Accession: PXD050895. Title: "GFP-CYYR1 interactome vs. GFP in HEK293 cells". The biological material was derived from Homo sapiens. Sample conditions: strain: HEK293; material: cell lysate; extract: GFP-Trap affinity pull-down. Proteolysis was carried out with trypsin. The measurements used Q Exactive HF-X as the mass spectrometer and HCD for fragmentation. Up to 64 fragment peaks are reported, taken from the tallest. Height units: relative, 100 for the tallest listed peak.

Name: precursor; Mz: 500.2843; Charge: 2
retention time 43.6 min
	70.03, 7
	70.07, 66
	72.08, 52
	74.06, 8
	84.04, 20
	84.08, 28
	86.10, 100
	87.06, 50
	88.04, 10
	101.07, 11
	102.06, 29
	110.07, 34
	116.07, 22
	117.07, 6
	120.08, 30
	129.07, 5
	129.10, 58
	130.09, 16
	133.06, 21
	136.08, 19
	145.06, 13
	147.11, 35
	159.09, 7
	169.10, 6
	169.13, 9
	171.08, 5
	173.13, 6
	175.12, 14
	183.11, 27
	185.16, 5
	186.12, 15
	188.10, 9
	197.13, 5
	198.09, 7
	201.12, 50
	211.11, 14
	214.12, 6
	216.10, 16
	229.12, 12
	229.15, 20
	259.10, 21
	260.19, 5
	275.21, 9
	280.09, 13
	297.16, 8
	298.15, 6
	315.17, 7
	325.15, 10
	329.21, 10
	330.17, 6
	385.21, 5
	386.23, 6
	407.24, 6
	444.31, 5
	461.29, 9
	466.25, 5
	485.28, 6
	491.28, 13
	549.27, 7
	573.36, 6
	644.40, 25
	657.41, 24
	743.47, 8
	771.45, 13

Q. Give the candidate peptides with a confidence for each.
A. EVNPVWKK
Probability correct: 95%
Competing matches: n/a

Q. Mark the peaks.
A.
70.07 imm(P)
72.08 imm(V)
84.04 imm(E-H2O)
84.08 imm(K-NH3)
87.06 imm(N)
102.06 a1
129.10 y1-H2O
130.09 y1-NH3
147.11 y1
159.09 imm(W)
201.12 a2
211.11 b2-H2O
229.12 b2
275.21 y2
325.15 b3-H2O
329.21 y5^2
386.23 y6^2
461.29 y3
491.28 parent-H2O^2
657.41 y5
771.45 y6

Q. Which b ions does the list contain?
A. b2.

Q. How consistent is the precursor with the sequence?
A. A theoretical m/z of 500.2847 puts the error at -0.9 ppm.

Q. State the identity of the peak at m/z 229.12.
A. That's b2 at m/z 229.12, in other words the first 2 residues (EV), charge 1+.